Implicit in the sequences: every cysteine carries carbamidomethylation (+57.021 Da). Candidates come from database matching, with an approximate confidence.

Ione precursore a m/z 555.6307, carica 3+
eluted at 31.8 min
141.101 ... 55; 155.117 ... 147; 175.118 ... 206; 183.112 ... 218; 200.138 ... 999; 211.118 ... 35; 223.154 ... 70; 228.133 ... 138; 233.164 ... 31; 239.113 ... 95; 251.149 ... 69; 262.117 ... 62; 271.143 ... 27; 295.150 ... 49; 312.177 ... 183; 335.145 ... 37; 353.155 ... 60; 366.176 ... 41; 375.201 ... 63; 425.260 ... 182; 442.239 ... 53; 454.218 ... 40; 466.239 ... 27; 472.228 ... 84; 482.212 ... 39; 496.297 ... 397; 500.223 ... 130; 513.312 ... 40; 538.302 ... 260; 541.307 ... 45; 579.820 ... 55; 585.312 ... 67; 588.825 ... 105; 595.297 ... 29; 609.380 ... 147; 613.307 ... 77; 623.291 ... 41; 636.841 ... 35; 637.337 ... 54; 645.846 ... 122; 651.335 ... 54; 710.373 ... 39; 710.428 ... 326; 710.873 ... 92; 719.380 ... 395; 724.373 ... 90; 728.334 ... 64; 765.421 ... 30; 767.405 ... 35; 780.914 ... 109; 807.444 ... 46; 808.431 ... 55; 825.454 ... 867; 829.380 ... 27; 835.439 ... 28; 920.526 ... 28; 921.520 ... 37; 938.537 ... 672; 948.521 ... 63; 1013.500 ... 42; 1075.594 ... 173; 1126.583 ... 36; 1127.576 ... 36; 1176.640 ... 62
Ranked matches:
1. NLFNTHIDTLAIHR 0.99
Modifications: none
Precursor mass error: -5.5 ppm
Backbone bonds with an ion: 12 of 13
Source protein: Nucleoid-associated protein (Fjoh_4924, A5FA46)
Organism: Flavobacterium johnsoniae
Peptide ends: one end was not made by the enzyme
Order taken from the database: N1-L2
Interpreted peaks: 175.118 [y1], 312.177 [y2], 425.260 [y3], 496.297 [y4], 609.380 [y5], 710.428 [y6], 825.454 [y7], 938.537 [y8], 1075.594 [y9], 538.302 [y9 2+], 1176.640 [y10], 588.825 [y10 2+], 645.846 [y11 2+], 719.380 [y12 2+], 228.133 [b2], 375.201 [b3], 295.150 [y2-NH3], 807.444 [y7-H2O], 808.431 [y7-NH3], 920.526 [y8-H2O], 579.820 [y10-H2O 2+], 636.841 [y11-H2O 2+], 637.337 [y11-NH3 2+], 710.373 [y12-H2O 2+], 710.873 [y12-NH3 2+], 767.405 [y13-NH3 2+], 200.138 [a2], 211.118 [int(TH-CO)], 223.154 [int(HI-CO)], 239.113 [int(TH)], 251.149 [int(HI)], 262.117 [int(FN)], 335.145 [int(NTH-H2O)], 353.155 [int(NTH)], 366.176 [int(HID)], 466.239 [int(NTHI)], 500.223 [int(FNTH)]

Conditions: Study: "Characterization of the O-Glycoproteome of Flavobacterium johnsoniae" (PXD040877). The material is from Flavobacterium johnsoniae UW101. Sample details: strain: UW101; material: soluble fraction; extract: SDS-PAGE gel bands, trypsin digest. Enzymatic digestion was performed using trypsin. Instrument: Orbitrap Fusion Lumos.